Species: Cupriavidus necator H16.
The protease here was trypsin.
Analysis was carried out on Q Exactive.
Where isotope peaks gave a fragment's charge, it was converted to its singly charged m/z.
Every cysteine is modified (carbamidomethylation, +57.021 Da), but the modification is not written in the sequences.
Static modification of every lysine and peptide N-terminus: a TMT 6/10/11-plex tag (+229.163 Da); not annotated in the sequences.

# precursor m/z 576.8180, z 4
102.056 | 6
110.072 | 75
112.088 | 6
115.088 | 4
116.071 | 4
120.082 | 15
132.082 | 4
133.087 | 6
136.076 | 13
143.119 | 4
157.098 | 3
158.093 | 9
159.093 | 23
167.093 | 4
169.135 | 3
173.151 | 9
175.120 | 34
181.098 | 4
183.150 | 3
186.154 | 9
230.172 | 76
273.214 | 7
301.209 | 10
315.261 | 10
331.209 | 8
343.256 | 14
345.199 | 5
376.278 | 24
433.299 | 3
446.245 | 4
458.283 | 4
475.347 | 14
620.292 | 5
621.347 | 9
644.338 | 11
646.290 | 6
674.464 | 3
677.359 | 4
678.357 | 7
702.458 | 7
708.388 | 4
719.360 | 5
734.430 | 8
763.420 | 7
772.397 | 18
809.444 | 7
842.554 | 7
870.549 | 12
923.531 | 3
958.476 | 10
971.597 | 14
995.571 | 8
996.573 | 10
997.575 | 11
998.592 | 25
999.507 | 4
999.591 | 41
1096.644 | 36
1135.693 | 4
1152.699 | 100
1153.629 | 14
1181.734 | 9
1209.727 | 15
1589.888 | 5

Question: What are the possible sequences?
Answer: {"DKPAEPIHWGAPTAAER": 0.99}

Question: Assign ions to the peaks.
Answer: 230.172 (cleaved tag), 110.072 (immonium H), 999.591 (b5), 1096.644 (b6), 175.120 (y1), 159.093 (immonium W), 772.397 (y8), 1209.727 (b7), 971.597 (a5), 870.549 (b4), 644.338 (y6), 958.476 (y9), 1181.734 (a7), 158.093 (y1-NH3), 702.458 (b2), 842.554 (a4), 112.088 (immonium R-NH3), 102.056 (immonium E), 1589.888 (b10), 345.199 (b1), 674.464 (a2)

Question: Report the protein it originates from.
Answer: GTP cyclohydrolase (H16_B1597, Q0K0U2), residues 14 to 30.

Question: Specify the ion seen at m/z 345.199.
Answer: The ion observed at m/z 345.199 is b1. It represents the first residue (D), charge 1+.

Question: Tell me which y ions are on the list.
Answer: y1, y6, y8 and y9.

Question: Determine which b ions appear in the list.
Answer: b1, b2, b4, b5, b6, b7 and b10.